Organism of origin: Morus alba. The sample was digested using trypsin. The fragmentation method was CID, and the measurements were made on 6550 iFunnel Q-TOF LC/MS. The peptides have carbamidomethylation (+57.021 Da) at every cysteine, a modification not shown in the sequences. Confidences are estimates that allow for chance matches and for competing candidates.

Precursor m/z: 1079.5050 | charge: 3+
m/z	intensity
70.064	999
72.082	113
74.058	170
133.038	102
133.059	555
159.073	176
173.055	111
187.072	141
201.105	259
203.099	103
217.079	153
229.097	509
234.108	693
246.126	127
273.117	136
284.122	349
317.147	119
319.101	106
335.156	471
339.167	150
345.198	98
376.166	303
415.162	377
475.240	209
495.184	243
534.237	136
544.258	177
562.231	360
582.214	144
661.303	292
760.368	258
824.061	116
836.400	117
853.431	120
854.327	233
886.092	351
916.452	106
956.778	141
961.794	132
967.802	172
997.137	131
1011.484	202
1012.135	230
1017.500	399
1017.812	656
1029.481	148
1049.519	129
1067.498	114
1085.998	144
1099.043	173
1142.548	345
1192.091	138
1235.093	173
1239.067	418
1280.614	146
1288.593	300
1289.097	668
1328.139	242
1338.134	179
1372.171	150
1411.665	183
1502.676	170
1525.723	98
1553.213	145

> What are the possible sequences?
DAPMFVVGVNEHEYKPELDIVSNASCTTN
Est. probability: 99%
Lower-ranked matches: n/a

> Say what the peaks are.
133.059 -> y1+, 234.108 -> y2+, 335.156 -> y3+, 495.184 -> y4+, 582.214 -> y5+, 854.327 -> y8+, 1239.067 -> y22++, 1288.593 -> y23++, 1338.134 -> y24++, 1411.665 -> y25++, 1525.723 -> y27++, 187.072 -> b2+, 284.122 -> b3+, 415.162 -> b4+, 562.231 -> b5+, 661.303 -> b6+, 760.368 -> b7+, 916.452 -> b9+, 1085.998 -> b19++, 1142.548 -> b20++, 1192.091 -> b21++, 1328.139 -> b24++, 217.079 -> y2-NH3+, 317.147 -> y3-H2O+, 1502.676 -> y14-H2O+, 534.237 -> a5+, 273.117 -> internal-SNA, 376.166 -> internal-PMF, 70.064 -> immonium P, 72.082 -> immonium V, 74.058 -> immonium T, 1289.097 -> y23++ isotope

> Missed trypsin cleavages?
None.

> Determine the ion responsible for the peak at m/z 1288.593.
m/z 1288.593 is due to y23++, that is, the last 23 residues (VGVNEHEYKPELDIVSNASCTTN), charge 2+.

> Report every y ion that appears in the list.
y1, y2, y3, y4, y5, y8, y22, y23, y24, y25 and y27.